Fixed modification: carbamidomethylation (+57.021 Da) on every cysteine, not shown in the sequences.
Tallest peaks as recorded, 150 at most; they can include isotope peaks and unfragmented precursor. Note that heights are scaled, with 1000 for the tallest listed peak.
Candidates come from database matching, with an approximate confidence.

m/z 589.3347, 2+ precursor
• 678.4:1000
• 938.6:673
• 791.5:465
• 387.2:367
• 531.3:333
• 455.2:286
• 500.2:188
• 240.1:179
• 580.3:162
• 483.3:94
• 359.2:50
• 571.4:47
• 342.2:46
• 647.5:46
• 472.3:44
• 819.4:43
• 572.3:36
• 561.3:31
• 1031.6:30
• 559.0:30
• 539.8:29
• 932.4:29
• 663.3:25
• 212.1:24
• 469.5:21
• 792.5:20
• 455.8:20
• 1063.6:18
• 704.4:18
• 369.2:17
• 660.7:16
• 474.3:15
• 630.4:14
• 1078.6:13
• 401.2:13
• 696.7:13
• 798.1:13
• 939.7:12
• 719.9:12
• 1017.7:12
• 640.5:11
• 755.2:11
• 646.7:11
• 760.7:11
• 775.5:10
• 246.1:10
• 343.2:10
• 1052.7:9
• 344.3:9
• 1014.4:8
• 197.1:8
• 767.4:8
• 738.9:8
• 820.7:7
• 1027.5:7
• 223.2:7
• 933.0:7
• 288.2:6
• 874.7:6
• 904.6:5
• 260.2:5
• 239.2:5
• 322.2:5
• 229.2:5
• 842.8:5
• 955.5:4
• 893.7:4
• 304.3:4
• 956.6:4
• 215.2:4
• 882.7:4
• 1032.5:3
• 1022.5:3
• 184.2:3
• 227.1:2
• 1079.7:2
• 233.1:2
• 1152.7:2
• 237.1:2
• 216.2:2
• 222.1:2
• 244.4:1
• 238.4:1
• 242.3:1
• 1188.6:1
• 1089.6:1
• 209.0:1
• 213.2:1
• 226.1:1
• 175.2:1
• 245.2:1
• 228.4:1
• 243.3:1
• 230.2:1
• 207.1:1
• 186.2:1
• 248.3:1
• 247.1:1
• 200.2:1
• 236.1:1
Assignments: no ion series assigned
Peptide: no peptide assigned
Measured neutral mass: 1176.655 Da

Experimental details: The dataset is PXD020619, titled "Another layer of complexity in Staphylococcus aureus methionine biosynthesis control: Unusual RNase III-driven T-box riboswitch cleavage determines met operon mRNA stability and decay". Species: Staphylococcus aureus subsp. aureus str. Newman. Recorded for this sample: strain: Newman; material: cells; medium: chemically defined medium without methionine; treatment: methionine addition after methionine deprivation; dose: 10 mM methionine. enzyme=trypsin. Fragments were measured at unit resolution, so match them within 0.5 m/z.